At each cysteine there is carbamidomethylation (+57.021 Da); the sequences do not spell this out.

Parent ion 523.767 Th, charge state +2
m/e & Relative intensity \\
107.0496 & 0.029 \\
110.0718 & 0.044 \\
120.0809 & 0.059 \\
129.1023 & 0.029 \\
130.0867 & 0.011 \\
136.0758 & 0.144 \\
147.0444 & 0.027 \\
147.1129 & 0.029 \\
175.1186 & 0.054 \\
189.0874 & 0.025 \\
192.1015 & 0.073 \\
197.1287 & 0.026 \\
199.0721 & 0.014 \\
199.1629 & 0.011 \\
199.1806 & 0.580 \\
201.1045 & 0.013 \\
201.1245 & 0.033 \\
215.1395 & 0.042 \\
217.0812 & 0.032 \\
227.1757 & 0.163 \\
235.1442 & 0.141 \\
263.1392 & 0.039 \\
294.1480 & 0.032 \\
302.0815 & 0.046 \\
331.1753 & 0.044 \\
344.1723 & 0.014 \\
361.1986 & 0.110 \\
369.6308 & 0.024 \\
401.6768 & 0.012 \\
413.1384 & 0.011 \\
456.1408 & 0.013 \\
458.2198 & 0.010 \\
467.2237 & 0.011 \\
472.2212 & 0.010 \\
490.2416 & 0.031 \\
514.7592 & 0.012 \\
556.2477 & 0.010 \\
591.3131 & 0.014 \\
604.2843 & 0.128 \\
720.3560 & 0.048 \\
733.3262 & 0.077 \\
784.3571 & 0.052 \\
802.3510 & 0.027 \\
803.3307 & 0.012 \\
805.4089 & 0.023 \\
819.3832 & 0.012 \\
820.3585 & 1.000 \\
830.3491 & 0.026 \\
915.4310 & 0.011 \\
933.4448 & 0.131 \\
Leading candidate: LLSENEWR
Est. probability: 99%
Modifications: none; Monoisotopic mass: 1045.5193 Da; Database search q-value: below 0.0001; Taxon: Arabidopsis thaliana
Labelled peaks: 820.3585 y(6), 199.1806 a(2), 227.1757 b(2), 933.4448 y(7), 604.2843 y(4), 361.1986 y(2), 733.3262 y(5), 175.1186 y(1), 201.1245 internal LS, 217.0812 internal SE, 490.2416 y(3), 802.3510 y(6)-H2O, 189.0874 internal SE-CO, 344.1723 y(2)-NH3, 199.0721 internal SE-H2O, 803.3307 y(6)-NH3, 514.7592 precursor-H2O(2+), 401.6768 y(6)-H2O(2+), 915.4310 y(7)-H2O, 467.2237 y(7)(2+), 458.2198 y(7)-H2O(2+)

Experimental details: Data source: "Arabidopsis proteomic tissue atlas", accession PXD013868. Organism(s): Arabidopsis thaliana. Conditions of this sample: strain: Columbia-0; genotype: wild type. The sample was digested using trypsin. The fragmentation method was HCD, and the measurements were made on Q Exactive HF.